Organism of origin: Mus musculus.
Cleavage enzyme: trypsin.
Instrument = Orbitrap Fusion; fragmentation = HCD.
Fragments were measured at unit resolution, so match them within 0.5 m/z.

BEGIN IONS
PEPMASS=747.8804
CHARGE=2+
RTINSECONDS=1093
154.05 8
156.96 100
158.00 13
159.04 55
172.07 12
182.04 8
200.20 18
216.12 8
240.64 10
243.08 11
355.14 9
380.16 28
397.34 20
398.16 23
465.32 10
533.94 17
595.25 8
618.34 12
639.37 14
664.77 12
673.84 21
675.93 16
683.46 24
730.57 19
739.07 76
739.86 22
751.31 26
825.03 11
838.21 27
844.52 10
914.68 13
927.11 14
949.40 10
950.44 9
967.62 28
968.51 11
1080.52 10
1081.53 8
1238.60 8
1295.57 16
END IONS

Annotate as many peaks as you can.
* 751.31 = y6
* 838.21 = y7
* 967.62 = y8
* 1238.60 = y11
* 1295.57 = y12
* 200.20 = b2
* 618.34 = b12^2+
* 243.08 = y2-NH3
* 380.16 = y3-NH3
* 949.40 = y8-H2O
* 182.04 = b2-H2O
* 398.16 = b5-NH3
* 172.07 = a2
* 397.34 = y3 or b5-H2O
* 639.37 = b7-H2O or y12-H2O^2+
* 1080.52 = y9 or b11-H2O
* 739.07 = prec-H2O^2+
* 968.51 = y8 iso1

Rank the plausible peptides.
{"QAGGTIESPKEHQL": "99%"}